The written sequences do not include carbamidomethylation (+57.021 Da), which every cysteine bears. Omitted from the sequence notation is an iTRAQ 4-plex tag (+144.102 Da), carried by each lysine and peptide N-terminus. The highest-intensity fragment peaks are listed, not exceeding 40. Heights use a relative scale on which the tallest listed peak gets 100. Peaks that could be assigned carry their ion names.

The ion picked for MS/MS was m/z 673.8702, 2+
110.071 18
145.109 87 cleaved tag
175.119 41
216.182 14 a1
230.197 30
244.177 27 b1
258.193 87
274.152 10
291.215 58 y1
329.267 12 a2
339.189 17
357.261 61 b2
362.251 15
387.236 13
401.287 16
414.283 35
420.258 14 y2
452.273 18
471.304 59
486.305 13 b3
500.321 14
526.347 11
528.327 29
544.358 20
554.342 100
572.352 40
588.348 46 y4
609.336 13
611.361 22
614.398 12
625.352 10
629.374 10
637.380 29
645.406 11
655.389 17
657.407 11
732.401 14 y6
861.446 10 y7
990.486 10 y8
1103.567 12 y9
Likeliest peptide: VIEEGSPAEK
Reliability: 0.99
Calculated mass: 1345.7333 Da
Mass error: -5.5 ppm
Share of listed intensity explained: 35%
Bonds covered: 7 of 9
Measured neutral mass: 1345.726 Da

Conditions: The sample was prepared from Mus musculus. The sample: material: sperm; itraq mix: Cmtm4 knockout and wild type. Digestion of the proteins employed trypsin. Which instrument? Q Exactive.